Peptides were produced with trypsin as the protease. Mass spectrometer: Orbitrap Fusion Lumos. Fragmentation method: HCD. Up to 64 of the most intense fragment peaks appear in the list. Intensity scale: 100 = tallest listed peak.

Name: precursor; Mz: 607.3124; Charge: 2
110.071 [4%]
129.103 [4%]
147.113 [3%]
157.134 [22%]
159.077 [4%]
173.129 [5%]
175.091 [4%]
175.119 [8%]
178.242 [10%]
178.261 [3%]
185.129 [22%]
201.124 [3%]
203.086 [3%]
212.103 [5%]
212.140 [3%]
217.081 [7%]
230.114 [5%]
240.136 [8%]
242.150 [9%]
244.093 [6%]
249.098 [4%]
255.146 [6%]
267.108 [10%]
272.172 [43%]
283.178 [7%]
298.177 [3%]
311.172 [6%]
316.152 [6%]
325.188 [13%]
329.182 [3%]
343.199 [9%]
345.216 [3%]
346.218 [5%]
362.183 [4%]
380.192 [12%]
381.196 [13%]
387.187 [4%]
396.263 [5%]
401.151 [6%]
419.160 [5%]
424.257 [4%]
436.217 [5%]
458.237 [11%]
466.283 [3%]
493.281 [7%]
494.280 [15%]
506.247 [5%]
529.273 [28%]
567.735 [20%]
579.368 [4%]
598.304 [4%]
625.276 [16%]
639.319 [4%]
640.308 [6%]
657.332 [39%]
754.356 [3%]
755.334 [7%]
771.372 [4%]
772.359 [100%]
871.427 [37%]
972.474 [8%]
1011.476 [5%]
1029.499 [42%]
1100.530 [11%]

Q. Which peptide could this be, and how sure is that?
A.
1. LAGTVN[Deamidated]QAGEPR [high, 99%]

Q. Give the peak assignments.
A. {"y7": 772.359, "y2": 272.172, "y10": 1029.499, "y6": 657.332, "y8": 871.427, "y5": 529.273, "b2": 185.129, "a2": 157.134, "b4-H2O": 325.188, "y4": 458.237, "y11": 1100.530, "b3": 242.150, "b4": 343.199, "y1": 175.119, "y9": 972.474, "y7-NH3": 755.334, "y6-NH3": 640.308, "int. TVN[Deamidated]": 316.152, "y2-NH3": 255.146, "int. N[Deamidated]Q": 244.093, "int. AGT-H2O": 212.103, "int. TV-CO": 173.129, "y10-H2O^2": 506.247, "int. AGT": 230.114, "y8^2": 436.217, "b5-H2O": 424.257, "int. GT": 159.077, "y6-H2O": 639.319, "p-H2O^2": 598.304, "int. TV": 201.124, "int. AGTV": 329.182}

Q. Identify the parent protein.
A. D-3-phosphoglycerate dehydrogenase (Moth_0020, Q2RMH9), residues 425 to 436; it is shared, with other genes numbering 1.

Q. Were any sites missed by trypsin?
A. Missed sites: 0.

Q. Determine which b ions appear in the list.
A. b2, b3 and b4.